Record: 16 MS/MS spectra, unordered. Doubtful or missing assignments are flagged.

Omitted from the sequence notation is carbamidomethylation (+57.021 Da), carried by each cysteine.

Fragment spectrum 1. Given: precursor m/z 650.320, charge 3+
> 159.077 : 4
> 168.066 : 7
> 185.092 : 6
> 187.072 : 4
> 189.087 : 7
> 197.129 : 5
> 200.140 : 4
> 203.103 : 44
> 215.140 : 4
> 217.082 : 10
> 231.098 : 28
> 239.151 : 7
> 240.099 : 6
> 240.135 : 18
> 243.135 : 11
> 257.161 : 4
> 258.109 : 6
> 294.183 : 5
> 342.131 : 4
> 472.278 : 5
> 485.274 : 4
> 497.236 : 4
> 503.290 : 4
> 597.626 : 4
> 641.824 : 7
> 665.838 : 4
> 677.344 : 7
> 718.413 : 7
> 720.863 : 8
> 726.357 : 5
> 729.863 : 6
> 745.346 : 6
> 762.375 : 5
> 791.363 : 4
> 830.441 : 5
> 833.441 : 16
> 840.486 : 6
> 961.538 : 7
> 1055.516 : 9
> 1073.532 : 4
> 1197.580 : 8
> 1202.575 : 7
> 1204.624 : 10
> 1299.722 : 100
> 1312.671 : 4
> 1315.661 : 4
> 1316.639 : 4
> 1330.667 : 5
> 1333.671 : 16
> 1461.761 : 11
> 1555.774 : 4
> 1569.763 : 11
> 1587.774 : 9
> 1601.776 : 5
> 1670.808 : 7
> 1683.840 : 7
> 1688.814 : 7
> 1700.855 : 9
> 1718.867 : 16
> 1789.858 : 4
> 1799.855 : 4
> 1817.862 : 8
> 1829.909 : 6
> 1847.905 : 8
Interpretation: TEEQKENEKDRTISEL
Confidence: 0.99
Modified residues: none
Fragment annotation: y6 718.413, y7 833.441, y8 961.538, y10 1204.624, y11 1333.671, y12 1461.761, y14 1718.867, y15 1847.905, b2 231.098, b6 745.346, b13 1601.776, b14 1688.814, b15 1817.862, y2-H2O 243.135, y11-H2O 1315.661, y11-NH3 1316.639, y14-H2O 1700.855, y15-H2O 1829.909, b3-H2O 342.131, b14-H2O 1670.808, b15-H2O 1799.855, a2 203.103, a15 1789.858, internal-SE-CO 189.087, internal-TI-H2O 197.129, internal-TI 215.140, internal-SE 217.082, internal-EQ-H2O 240.099, internal-QK 257.161, internal-EQ 258.109

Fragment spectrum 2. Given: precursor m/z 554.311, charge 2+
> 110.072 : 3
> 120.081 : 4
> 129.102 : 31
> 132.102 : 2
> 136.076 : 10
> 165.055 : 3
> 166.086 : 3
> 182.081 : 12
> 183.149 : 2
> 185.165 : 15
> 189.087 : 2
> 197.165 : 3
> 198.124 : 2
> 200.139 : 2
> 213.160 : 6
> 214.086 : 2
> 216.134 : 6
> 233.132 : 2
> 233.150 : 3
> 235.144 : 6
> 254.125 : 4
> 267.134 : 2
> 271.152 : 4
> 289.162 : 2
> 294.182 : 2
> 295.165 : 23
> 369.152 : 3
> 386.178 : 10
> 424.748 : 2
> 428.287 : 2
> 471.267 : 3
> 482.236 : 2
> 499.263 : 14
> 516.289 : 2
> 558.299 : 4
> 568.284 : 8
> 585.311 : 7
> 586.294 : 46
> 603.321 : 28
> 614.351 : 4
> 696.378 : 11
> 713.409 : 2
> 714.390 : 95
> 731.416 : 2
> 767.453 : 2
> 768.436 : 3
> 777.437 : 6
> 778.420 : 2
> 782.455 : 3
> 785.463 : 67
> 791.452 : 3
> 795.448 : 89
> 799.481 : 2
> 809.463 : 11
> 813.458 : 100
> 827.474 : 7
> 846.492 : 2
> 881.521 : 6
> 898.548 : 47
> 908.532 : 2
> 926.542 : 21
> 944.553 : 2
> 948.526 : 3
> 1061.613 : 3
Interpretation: NRDLSKVIY
Confidence: 0.98
Modified residues: none
Fragment annotation: y1 182.081, y2 295.165, b2 271.152, b3 386.178, b4 499.263, b5 586.294, b6 714.390, b7 813.458, b8 926.542, b2-NH3 254.125, b3-NH3 369.152, b4-NH3 482.236, b5-H2O 568.284, b6-H2O 696.378, b7-H2O 795.448, b8-H2O 908.532, a4 471.267, a5 558.299, a7 785.463, a8 898.548, internal-VI-CO 185.165, internal-SK-H2O 198.124, internal-VI 213.160, internal-SK 216.134, internal-LSKV 428.287, imm(Y) 136.076

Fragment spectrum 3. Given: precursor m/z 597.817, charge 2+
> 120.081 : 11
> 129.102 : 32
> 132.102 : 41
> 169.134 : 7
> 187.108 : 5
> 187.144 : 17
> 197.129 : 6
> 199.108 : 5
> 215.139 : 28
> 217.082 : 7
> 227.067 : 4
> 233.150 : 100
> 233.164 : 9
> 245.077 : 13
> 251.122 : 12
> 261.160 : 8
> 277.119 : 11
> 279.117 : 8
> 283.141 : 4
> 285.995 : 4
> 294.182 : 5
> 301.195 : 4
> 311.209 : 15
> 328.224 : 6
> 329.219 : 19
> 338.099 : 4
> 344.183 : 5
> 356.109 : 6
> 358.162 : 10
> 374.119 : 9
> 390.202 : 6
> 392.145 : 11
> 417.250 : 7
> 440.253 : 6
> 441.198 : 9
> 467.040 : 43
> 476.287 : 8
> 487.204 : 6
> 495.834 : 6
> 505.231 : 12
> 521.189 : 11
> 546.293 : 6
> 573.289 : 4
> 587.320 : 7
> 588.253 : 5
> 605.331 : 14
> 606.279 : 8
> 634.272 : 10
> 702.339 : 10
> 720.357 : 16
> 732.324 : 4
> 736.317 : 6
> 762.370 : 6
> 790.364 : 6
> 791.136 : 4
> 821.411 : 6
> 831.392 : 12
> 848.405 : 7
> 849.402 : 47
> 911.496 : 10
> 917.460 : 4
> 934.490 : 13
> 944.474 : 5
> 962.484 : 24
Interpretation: SKLFEDEITL
Confidence: 0.99
Modified residues: none
Fragment annotation: y1 132.102, y2 233.150, b3 329.219, b4 476.287, b5 605.331, b6 720.357, b7 849.402, b8 962.484, y2-H2O 215.139, y3-H2O 328.224, y7-H2O 848.405, b2-NH3 199.108, b3-H2O 311.209, b5-H2O 587.320, b6-H2O 702.339, b7-H2O 831.392, b8-H2O 944.474, a8 934.490, internal-ED-CO 217.082, internal-ED-H2O 227.067, internal-LF-CO 233.164, internal-ED 245.077, internal-LF 261.160, internal-FE 277.119, internal-EIT 344.183, internal-EDE-H2O 356.109, internal-DEI 358.162, internal-EDE 374.119, internal-LFE 390.202, internal-FED 392.145, internal-EDEI 487.204, internal-LFED 505.231, internal-FEDE 521.189, imm(F) 120.081

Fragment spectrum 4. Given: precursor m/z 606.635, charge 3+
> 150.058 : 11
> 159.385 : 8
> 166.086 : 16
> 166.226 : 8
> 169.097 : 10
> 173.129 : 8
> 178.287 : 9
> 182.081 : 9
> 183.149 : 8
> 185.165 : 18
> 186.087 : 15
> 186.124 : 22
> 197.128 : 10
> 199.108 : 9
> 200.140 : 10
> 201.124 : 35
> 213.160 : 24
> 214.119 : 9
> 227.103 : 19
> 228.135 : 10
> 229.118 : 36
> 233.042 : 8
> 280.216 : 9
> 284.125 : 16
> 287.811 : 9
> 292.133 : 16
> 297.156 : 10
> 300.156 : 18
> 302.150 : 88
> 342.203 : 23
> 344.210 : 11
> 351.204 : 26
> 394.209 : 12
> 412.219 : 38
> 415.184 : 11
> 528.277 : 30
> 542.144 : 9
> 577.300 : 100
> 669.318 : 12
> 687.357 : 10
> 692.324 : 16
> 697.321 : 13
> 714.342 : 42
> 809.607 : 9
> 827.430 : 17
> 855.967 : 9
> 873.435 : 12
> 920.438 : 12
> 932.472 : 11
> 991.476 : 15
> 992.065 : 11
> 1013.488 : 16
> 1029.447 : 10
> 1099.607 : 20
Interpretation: GEKNVGELADLDPEGKF
Confidence: 0.98
Modified residues: none
Fragment annotation: y1 166.086, y3 351.204, y5 577.300, y6 692.324, y8 920.438, y9 991.476, b5 528.277, b7 714.342, b8 827.430, b10 1013.488, y7-H2O++ 394.209, b3-H2O 297.156, b7-NH3 697.321, internal-PEG 284.125, internal-GEL 300.156, internal-PEGK 412.219, internal-ADLD 415.184

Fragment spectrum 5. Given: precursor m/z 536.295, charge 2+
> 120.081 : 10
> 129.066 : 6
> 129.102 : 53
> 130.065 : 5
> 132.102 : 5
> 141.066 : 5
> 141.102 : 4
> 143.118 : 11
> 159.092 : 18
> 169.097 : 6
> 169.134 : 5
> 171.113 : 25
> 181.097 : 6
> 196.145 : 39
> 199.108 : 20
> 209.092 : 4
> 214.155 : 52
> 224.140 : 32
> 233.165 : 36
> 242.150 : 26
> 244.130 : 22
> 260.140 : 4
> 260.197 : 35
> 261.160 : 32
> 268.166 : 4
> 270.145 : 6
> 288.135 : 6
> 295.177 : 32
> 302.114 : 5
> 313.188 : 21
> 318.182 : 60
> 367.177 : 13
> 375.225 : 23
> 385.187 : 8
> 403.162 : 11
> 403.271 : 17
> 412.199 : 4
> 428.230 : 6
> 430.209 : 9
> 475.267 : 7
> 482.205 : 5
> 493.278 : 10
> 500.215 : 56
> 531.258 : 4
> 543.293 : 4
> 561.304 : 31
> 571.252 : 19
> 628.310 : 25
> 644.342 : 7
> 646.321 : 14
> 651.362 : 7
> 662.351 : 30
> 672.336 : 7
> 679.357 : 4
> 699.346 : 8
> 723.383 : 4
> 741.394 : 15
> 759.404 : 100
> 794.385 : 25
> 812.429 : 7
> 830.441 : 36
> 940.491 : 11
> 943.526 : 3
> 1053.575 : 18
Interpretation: no confident match

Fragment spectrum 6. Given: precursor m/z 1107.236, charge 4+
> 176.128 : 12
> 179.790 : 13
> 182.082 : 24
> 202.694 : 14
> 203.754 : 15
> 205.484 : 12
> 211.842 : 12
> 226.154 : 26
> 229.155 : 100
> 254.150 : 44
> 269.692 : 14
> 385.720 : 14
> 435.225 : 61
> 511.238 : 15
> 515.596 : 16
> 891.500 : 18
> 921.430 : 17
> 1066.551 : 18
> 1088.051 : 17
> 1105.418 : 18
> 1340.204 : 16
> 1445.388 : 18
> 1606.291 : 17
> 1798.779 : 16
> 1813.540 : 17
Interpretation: no peptide assigned

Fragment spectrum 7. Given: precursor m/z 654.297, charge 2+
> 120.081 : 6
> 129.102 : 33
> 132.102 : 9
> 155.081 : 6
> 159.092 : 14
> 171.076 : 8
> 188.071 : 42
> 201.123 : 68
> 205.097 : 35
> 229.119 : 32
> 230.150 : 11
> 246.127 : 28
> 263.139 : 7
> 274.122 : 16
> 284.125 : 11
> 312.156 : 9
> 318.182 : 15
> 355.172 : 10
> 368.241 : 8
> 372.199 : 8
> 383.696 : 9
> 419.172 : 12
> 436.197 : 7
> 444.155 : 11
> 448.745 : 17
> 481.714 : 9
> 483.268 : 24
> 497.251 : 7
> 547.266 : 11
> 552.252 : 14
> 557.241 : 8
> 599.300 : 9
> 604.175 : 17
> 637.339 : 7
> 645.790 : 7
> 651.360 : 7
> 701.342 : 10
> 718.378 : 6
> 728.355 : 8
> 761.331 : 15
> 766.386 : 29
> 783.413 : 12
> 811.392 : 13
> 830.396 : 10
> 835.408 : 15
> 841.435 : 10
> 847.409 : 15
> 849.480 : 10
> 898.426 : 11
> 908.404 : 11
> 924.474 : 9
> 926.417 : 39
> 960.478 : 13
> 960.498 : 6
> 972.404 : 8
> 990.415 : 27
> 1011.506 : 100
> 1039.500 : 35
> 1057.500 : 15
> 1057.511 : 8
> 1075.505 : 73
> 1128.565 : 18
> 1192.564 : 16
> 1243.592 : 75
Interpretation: DM[Oxidation]RKPGECLW
Confidence: 0.99
Modified residues: oxidation on M2
Fragment annotation: y1 205.097, y2 318.182, y6 761.331, y9 1192.564, b3 419.172, b4 547.266, b6 701.342, b8 990.415, b9++ 552.252, y9-CH4SO 1128.565, b3-CH4SO 355.172, b4-CH4SO 483.268, b6-CH4SO 637.339, b7-CH4SO 766.386, b8-CH4SO 926.417, b8-H2O 972.404, b9-CH4SO 1039.500, precursor-NH3++ 645.790, imm(W) 159.092

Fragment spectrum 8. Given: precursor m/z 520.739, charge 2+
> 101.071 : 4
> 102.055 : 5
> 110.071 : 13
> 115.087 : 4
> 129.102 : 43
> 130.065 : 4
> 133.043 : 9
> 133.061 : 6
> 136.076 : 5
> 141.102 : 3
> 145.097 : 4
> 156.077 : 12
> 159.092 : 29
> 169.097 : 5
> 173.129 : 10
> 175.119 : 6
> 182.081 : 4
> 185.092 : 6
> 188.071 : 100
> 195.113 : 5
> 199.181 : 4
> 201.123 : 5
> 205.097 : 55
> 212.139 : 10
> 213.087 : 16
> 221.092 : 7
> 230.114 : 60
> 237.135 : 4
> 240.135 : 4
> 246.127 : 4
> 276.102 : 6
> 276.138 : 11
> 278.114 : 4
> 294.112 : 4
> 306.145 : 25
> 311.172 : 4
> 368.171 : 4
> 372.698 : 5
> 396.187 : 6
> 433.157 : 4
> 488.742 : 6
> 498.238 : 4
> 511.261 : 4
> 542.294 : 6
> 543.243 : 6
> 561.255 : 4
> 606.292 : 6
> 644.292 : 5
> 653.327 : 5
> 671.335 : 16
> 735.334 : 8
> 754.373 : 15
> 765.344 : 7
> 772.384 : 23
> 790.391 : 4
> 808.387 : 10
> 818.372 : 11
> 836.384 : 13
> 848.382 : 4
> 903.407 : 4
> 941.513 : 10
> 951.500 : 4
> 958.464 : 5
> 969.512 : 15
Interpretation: KM[Oxidation]KSDETW
Confidence: 0.85
Modified residues: oxidation on M2
Fragment annotation: y1 205.097, y2 306.145, y6 765.344, b2 276.138, b5 606.292, b6 735.334, b6++ 368.171, b7 836.384, y7-CH4SO 848.382, b2-CH4SO 212.139, b5-CH4SO 542.294, b6-CH4SO 671.335, b7-CH4SO 772.384, b7-H2O 818.372, a7 808.387, precursor-CH4SO++ 488.742, internal-SDET 433.157, imm(E) 102.055, imm(W) 159.092

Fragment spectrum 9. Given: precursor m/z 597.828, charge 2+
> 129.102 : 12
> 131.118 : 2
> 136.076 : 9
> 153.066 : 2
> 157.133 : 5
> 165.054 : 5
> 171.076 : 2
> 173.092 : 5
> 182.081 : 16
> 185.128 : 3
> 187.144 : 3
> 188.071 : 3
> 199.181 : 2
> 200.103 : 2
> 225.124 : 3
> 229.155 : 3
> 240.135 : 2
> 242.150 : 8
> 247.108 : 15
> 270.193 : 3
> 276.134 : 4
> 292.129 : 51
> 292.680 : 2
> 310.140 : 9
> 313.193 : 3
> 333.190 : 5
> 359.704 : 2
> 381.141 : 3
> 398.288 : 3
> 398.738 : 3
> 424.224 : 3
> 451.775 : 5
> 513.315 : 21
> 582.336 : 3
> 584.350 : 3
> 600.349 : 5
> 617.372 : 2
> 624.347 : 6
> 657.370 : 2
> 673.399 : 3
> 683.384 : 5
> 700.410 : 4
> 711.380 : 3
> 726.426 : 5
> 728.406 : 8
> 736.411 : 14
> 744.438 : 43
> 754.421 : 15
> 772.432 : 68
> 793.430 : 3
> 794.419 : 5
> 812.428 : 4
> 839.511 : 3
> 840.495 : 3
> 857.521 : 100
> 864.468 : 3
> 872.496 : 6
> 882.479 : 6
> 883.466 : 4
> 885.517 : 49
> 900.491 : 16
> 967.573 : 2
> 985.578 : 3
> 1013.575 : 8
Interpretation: RLKDSTAIQY
Confidence: 0.99
Modified residues: none
Fragment annotation: y1 182.081, y2 310.140, b2 270.193, b3 398.288, b4 513.315, b5 600.349, b7 772.432, b8 885.517, b9 1013.575, y2-H2O 292.129, b5-H2O 582.336, b6-H2O 683.384, b7-H2O 754.421, a7 744.438, a8 857.521, a9 985.578, imm(Y) 136.076

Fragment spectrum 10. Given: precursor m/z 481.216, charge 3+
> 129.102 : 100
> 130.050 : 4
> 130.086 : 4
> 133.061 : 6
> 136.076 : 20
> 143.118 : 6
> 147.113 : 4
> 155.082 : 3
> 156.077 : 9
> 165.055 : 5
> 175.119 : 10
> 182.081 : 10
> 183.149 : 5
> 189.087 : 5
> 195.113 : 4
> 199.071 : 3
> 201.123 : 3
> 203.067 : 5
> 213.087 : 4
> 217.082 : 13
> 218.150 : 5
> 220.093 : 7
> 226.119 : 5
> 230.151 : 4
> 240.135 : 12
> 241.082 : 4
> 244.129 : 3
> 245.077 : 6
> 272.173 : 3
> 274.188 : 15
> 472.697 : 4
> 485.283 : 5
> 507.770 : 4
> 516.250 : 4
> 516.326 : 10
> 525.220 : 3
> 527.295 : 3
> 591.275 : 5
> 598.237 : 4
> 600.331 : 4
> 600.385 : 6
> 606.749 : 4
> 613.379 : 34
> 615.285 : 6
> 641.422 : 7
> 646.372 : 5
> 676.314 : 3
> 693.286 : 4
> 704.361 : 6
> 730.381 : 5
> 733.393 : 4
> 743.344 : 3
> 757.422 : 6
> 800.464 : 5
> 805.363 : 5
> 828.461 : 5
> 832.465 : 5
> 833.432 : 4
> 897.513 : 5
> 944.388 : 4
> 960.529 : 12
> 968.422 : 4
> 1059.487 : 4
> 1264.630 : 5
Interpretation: TKDEYERHNSY
Confidence: 0.90
Modified residues: none
Fragment annotation: y1 182.081, y5 676.314, y6 805.363, y7 968.422, y9++ 606.749, b2 230.151, b8 1059.487, y9-NH3++ 598.237, imm(Y) 136.076

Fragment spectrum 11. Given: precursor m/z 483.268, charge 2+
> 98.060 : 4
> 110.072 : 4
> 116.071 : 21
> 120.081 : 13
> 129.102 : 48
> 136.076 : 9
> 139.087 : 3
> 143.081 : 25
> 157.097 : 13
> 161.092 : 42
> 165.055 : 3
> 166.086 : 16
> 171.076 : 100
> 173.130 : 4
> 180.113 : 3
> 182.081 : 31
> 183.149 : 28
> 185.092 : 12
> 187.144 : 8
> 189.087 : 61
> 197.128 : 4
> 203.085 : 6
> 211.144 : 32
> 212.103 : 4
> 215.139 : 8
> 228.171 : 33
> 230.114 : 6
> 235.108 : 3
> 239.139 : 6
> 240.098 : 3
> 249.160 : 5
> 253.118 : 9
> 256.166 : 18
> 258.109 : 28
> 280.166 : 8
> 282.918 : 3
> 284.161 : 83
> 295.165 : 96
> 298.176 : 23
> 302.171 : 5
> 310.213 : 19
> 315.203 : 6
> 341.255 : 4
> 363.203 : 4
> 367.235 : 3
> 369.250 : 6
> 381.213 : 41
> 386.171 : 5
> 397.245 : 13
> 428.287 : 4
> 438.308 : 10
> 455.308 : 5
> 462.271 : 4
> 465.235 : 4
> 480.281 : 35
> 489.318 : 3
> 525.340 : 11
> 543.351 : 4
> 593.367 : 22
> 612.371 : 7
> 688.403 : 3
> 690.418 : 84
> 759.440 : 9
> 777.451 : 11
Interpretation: none found

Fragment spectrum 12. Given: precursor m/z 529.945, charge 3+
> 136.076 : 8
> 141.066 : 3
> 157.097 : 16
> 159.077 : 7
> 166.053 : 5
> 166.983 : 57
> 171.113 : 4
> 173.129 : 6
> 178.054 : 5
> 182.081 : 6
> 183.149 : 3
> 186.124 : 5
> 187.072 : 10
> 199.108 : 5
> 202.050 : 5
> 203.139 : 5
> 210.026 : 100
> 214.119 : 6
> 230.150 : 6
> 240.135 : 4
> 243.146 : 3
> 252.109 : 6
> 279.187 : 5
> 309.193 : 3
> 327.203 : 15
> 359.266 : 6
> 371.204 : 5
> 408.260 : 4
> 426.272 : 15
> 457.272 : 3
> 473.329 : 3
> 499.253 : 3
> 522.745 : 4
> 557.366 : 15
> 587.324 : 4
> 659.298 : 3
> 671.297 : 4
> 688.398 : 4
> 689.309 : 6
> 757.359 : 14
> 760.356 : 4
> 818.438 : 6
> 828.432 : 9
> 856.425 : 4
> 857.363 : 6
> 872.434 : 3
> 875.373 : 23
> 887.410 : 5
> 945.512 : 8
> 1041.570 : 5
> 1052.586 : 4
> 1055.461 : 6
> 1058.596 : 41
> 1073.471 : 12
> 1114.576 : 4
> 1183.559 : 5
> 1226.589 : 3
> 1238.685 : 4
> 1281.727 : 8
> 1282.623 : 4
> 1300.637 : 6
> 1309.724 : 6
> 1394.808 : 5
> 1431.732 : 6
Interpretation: GVGEGGKETTDPTKVL
Confidence: 0.75
Fragment annotation: y3 359.266, y5 557.366, y5++ 279.187, y14 1431.732, b2 157.097, b3 214.119, a3 186.124

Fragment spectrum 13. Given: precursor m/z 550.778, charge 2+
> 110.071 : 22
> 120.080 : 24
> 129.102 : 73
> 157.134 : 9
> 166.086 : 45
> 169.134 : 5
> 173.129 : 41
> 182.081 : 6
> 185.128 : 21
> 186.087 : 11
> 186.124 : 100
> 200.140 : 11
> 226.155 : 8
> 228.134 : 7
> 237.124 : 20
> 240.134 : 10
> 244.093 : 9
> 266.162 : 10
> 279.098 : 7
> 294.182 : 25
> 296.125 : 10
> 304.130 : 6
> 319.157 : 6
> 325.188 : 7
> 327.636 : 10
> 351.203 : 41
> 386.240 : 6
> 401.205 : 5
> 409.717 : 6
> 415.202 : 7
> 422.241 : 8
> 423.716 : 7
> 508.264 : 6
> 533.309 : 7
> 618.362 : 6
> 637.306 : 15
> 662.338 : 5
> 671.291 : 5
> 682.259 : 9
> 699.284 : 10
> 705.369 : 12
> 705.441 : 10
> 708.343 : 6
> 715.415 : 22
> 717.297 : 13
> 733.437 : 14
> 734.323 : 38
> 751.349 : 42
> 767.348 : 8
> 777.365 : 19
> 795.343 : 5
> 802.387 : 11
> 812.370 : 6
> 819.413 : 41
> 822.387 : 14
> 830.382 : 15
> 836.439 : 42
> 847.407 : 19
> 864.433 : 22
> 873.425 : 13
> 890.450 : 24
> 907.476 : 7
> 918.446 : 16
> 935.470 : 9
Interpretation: HKQNENLAF
Confidence: 0.95
Modified residues: none
Fragment annotation: y1 166.086, y2 237.124, b2 266.162, b4 508.264, b5 637.306, b5++ 319.157, b6 751.349, b7 864.433, b8 935.470, b6-NH3 734.323, b7-NH3 847.407, b7-H2O++ 423.716, b8-NH3 918.446, a7 836.439, a8 907.476, imm(H) 110.071, imm(F) 120.080

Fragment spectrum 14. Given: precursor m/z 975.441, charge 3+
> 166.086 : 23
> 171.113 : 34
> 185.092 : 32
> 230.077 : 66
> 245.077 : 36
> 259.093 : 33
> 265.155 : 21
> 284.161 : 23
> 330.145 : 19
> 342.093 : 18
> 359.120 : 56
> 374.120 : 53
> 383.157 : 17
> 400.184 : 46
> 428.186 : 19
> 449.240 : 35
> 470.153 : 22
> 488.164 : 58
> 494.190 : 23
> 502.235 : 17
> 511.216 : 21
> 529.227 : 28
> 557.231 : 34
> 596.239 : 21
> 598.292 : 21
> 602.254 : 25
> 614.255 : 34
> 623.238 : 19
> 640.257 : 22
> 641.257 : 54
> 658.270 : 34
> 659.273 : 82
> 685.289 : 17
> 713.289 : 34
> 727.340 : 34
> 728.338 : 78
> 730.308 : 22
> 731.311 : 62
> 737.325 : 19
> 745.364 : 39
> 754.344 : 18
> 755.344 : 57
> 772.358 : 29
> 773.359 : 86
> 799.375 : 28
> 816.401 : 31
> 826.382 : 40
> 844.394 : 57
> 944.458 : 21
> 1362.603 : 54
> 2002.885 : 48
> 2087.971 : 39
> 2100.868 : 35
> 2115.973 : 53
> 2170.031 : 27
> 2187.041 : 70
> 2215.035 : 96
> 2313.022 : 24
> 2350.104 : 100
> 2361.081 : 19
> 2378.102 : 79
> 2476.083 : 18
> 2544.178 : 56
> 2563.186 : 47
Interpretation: no peptide assigned

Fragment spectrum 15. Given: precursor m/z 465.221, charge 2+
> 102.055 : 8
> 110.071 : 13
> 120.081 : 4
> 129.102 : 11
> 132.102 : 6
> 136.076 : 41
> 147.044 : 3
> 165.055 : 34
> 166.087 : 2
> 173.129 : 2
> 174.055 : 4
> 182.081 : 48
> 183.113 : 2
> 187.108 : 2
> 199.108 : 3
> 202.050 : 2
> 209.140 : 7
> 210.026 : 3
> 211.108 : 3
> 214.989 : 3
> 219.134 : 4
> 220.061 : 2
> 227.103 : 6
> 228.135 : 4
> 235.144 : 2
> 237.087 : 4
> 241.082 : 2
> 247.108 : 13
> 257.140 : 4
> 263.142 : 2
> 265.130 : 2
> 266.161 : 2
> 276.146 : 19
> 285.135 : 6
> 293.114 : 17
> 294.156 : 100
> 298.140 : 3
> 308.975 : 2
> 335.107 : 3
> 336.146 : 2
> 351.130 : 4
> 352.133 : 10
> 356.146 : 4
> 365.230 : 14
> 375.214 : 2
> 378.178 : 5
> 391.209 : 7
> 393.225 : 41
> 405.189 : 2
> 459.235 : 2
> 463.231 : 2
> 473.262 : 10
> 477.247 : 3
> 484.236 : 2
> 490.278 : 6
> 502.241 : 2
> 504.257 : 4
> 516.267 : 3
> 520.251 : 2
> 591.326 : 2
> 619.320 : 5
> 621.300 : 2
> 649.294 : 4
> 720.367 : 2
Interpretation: GVHVPEEY
Confidence: 0.90
Modified residues: none
Fragment annotation: y1 182.081, b3 294.156, b4 393.225, b5 490.278, b6 619.320, y2-H2O 293.114, b3-H2O 276.146, b4-H2O 375.214, a2 129.102, a3 266.161, a4 365.230, a6 591.326, internal-PE-CO 199.108, internal-PE 227.103, internal-PEE 356.146, internal-HVPE 463.231, imm(E) 102.055, imm(H) 110.071, imm(Y) 136.076

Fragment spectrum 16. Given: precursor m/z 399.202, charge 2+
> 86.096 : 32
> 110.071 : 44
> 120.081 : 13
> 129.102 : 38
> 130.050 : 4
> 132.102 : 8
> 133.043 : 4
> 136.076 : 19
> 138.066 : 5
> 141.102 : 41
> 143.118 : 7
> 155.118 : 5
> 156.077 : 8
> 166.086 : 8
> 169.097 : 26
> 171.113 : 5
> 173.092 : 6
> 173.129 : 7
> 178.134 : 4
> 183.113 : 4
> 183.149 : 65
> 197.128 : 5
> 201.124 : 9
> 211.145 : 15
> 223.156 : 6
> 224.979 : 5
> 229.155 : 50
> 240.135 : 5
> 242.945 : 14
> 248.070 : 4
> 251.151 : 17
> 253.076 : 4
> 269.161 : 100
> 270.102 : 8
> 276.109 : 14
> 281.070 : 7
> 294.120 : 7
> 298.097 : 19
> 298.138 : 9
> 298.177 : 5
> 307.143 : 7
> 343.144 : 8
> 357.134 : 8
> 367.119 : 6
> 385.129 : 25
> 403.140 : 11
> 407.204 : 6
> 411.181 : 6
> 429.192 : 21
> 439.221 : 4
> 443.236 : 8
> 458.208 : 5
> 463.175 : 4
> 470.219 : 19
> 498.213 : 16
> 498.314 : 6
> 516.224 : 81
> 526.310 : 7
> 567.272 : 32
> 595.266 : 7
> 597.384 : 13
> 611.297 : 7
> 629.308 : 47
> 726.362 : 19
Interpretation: APISCHL
Confidence: 0.98
Modified residues: only the fixed ones
Fragment annotation: y1 132.102, y2 269.161, y3 429.192, y4 516.224, y5 629.308, y6 726.362, b2 169.097, y2-H2O 251.151, y3-H2O 411.181, y4-H2O 498.213, y5-H2O 611.297, a2 141.102, internal-IS-CO 173.129, internal-IS-H2O 183.113, internal-PI-CO 183.149, internal-IS 201.124, internal-PI 211.145, internal-SC 248.070, internal-CH-CO 270.102, internal-CH 298.097, internal-PIS 298.177, internal-SCH-H2O 367.119, internal-SCH 385.129, internal-PISC 458.208, internal-PISCH 595.266, imm(L/I) 86.096, imm(H) 110.071, imm(C(cam)) 133.043

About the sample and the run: Species sampled: Caenorhabditis elegans. Protein digestion was performed with chymotrypsin.